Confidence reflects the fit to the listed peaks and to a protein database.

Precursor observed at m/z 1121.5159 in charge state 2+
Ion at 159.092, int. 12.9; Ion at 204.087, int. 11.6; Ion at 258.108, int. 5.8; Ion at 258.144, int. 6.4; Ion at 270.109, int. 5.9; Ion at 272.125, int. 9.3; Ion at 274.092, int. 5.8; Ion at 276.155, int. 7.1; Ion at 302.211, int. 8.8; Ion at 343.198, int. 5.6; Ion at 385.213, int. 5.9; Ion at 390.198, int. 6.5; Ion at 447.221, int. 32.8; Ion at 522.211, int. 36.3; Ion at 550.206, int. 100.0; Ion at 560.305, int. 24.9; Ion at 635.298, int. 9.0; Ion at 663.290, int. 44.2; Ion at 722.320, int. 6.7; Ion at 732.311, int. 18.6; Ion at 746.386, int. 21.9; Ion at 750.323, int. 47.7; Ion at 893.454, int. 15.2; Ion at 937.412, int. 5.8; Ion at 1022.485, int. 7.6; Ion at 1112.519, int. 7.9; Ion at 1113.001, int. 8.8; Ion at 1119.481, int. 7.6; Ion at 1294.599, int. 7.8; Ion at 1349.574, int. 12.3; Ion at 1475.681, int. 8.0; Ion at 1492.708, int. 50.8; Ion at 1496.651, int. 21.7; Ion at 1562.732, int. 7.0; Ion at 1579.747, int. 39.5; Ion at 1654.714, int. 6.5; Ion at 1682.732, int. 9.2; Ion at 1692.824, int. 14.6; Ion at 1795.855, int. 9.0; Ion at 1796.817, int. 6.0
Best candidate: EGFGHLSPTGNTEFWLGNEK + a sodium ion in place of a proton (+21.982 Da) (site open), 0.90
Measured neutral mass: 2241.017 Da
Peak annotations: 276.16 -> y2, 390.20 -> y3, 447.22 -> y4, 560.31 -> y5, 746.39 -> y6, 893.45 -> y7, 1022.49 -> y8, 1294.60 -> y11, 1492.71 -> y13, 1579.75 -> y14, 1692.82 -> y15, 550.21 -> b5, 663.29 -> b6, 750.32 -> b7, 1119.48 -> b11, 1349.57 -> b13, 1496.65 -> b14, 1682.73 -> b15, 258.14 -> y2-H2O, 1475.68 -> y13-NH3, 1562.73 -> y14-NH3, 732.31 -> b7-H2O, 522.21 -> a5, 722.32 -> a7, 1112.52 -> prec-H2O(2+), 1113.00 -> prec-NH3(2+), 159.09 -> Imm-W

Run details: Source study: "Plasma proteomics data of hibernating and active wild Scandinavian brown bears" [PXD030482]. Taxon: Ursus arctos arctos. Recorded for this sample: material: blood plasma (EDTA); extract: 50K MWCO filter permeate. Cleavage enzyme: trypsin. Tandem mass spectra were obtained on Q Exactive HF by means of HCD fragmentation.